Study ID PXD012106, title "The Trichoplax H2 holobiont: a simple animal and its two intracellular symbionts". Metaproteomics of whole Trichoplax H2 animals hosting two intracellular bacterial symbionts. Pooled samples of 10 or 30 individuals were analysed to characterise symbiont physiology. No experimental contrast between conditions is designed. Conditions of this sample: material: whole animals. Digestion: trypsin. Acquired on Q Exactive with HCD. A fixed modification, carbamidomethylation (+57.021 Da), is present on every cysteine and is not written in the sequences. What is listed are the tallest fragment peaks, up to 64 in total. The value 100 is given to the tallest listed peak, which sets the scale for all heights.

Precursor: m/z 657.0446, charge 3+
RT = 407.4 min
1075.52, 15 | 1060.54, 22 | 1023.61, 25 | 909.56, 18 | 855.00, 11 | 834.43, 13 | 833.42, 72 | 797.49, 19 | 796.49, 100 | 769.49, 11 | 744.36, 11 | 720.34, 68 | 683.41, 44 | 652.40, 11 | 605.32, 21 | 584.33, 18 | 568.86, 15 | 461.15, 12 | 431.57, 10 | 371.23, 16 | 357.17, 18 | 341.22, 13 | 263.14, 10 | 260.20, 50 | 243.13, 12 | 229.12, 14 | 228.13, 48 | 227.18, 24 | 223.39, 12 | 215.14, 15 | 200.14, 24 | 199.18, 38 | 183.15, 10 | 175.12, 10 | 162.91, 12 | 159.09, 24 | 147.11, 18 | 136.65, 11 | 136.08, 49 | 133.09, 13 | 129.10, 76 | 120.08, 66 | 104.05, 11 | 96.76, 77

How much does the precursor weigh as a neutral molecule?
M = (m/z − 1.00728) × 3 = 1968.112 Da.

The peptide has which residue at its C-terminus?
K, that is, lysine.

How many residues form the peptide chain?
Residues: 18.

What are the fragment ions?
y1 (147.11); y2 (260.20); y5 (605.32); y6 (720.34); y7 (833.42); y9 (1060.54); b6 (584.33); b7 (683.41); b8 (796.49); b9 (909.56); b10 (1023.61); b11++ (568.86); y1-H2O (129.10); y3-H2O (371.23); int LI-CO (199.18); int IN-CO (200.14); int LE-CO (215.14); int LI (227.18); int IN (228.13); int EV (229.12); int LE (243.13); int LIN (341.22); int GGLE (357.17); int DTDE (461.15)

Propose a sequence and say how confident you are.
KVGGLEVLINLLDTDEIK - 99%

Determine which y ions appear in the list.
y1, y2, y5, y6, y7 and y9.